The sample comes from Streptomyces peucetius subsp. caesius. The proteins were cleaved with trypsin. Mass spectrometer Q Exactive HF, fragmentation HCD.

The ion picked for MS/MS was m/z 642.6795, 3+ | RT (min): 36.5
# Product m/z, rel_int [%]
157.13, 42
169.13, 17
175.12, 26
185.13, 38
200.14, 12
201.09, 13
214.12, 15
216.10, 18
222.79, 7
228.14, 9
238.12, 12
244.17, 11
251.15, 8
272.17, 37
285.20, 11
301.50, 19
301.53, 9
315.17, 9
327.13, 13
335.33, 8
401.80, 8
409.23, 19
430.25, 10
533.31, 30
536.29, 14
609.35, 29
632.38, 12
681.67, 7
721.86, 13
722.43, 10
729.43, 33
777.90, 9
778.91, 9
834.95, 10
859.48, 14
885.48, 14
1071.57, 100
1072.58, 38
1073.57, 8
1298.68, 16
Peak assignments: y1 +R 175.12, y2 +P 272.17, y3 +H 409.23, y5 +TV 609.35, y6 +I 722.43, y7 +H 859.48, y7^2+ 430.25, y9 +PD 1071.57, y9^2+ 536.29, y11 +NI 1298.68, b2 +IA 185.13, a2 157.13, internal-QV-CO 200.14, internal-AE 201.09, internal-VN 214.12, internal-SQ 216.10, internal-QV 228.14, internal-HI 251.15, internal-SQV 315.17
Suggested sequence: IAESQVNIPDHITVHPR
Match probability: 0.99
Theoretical neutral mass: 1925.0119 Da
Precursor mass error: +2.5 ppm
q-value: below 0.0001
Neutral mass: 1925.017 Da
Residues whose order the peaks leave open: I1-A2, E3-V6, N7-I8, P9-D10, T13-V14